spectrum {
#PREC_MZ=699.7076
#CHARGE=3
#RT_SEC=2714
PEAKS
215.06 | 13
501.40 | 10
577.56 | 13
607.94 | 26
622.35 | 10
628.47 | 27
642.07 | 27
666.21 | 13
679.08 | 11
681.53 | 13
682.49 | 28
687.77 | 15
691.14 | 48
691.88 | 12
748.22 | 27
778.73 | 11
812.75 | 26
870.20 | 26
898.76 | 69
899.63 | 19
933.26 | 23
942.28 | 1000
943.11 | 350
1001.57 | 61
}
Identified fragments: 942.28 (y18++), 898.76 (y17++), 682.49 (y13-H2O++), 642.07 (y12++), 748.22 (y14++), 628.47 (y18+++), 870.20 (y16++), 812.75 (y15++)
Likeliest peptide: TISGDELVESGEVPKPNVVK [90%]
Modifications: none
Chemical formula: C91H153N23O33
Explained intensity: 66%
Cleavages seen: 6 of 19
Protein: Hexuronic acid methyltransferase AglP (aglP, D4GYG5)
Protein positions: 153-172
Neutral mass: 2096.101 Da
Stretches of unproven order: T1-I2, L7-V8, E9-K20

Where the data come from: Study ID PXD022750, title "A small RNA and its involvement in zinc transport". organism=Haloferax volcanii. Sample details: strain: H66; genotype: wild type; material: cells; extract: cytosolic fraction; medium: Hv-Ca medium with uracil; time: exponential phase (OD650 0.6-0.74). Peptides were produced with trypsin as the protease. Spectra were recorded on LTQ Orbitrap Velos using CID fragmentation. Expect fragment mass errors of up to 0.5 m/z.